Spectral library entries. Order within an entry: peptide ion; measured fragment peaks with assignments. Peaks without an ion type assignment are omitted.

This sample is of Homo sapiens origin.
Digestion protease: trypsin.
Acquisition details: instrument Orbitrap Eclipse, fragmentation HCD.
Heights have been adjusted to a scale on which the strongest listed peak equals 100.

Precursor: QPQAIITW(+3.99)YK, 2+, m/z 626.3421
101.072(18) = a1|129.103(26) = y1-H2O|130.087(17) = y1-NH3|136.076(26) = Y immonium
147.113(30) = y1|200.104(8) = internal QA|208.109(43) = b2-H2O|209.093(17) = b2-NH3
292.130(19) = internal TW(+3.99)|310.177(31) = y2|337.151(100) = b3-NH3|408.189(36) = b4-NH3
483.224(9) = y3-NH3|500.253(8) = y3|520.288(12) = b5-H2O|521.275(9) = b5-NH3
601.299(25) = y4|617.337(47) = prec-H2O^2|633.376(12) = b6-H2O|714.384(39) = y5
827.469(17) = y6|924.494(13) = b8-H2O|1026.559(10) = y8
Probability: 0.90

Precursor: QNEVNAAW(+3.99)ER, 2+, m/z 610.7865
101.072(40) = a1|102.056(34) = E immonium|158.093(13) = y1-NH3|175.119(53) = y1
186.088(37) = internal NA|225.099(23) = b2-H2O|226.083(34) = b2-NH3|243.109(16) = b2
304.163(14) = y2|355.126(39) = b3-NH3|391.162(14) = internal AW(+3.99)E|494.236(15) = y3
565.274(34) = y4|601.782(86) = prec-H2O^2|636.311(38) = y5|733.327(15) = y6-NH3
750.354(100) = y6|849.423(41) = y7|978.466(33) = y8
Probability: 0.90

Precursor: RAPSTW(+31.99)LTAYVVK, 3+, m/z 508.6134
112.088(20) = R-NH3 immonium|129.103(39) = y1-H2O|130.087(28) = y1-NH3|136.076(74) = Y immonium
147.113(48) = y1|228.146(31) = b2|246.182(51) = y2|336.156(43) = internal TAY
345.250(23) = y3|412.231(31) = b4|435.224(26) = internal TAYV|513.276(26) = b5
579.351(41) = y5|680.399(100) = y6|703.353(27) = a6|731.348(96) = b6
793.483(33) = y7
Probability: 0.90